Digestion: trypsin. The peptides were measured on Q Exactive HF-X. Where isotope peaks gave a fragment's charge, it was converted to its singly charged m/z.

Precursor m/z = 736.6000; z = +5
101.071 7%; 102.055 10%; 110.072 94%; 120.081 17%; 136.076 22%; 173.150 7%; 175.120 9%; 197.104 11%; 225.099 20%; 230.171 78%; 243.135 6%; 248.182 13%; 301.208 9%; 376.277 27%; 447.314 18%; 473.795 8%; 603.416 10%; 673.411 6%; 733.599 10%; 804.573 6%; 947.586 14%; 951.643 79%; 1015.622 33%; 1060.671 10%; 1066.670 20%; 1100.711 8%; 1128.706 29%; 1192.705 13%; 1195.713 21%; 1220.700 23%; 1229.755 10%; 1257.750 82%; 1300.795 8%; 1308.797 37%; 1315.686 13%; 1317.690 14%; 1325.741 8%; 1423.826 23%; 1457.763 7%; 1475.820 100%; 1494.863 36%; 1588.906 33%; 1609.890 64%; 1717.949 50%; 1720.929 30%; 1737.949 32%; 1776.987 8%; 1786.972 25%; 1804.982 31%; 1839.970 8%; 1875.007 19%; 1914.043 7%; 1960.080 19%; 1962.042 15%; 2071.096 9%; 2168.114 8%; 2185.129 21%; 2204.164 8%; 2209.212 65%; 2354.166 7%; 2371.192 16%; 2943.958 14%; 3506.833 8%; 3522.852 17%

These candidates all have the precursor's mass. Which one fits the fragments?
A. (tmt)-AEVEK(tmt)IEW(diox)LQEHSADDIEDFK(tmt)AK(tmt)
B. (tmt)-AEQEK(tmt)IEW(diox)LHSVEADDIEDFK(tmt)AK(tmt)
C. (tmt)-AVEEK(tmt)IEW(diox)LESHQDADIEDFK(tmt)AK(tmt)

The answer is (tmt)-AVEEK(tmt)IEW(diox)LESHQDADIEDFK(tmt)AK(tmt), option C.

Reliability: 0.90
Peaks accounted for:
1475.820 b8
110.072 imm(H)
1257.750 b7
951.643 y4
230.171 whole tag
1609.890 y10
1717.949 b10
1308.797 y7
1494.863 y9
1015.622 b5
1588.906 b9
1737.949 y11
1804.982 b11
1720.929 y11-NH3
1128.706 b6
376.277 y1
1786.972 b11-H2O
1423.826 y8
1195.713 y6
2185.129 b14
225.099 int. SH
1066.670 y5
1875.007 y12
447.314 y2
120.081 imm(F)
2371.192 b16
1962.042 y13
197.104 int. SH-CO
102.055 imm(E)
1229.755 a7
301.208 b1
2168.114 b14-NH3
1776.987 a11
1100.711 a6
2204.164 y15
2354.166 b16-NH3
101.071 imm(Q)
804.573 y3
243.135 int. IE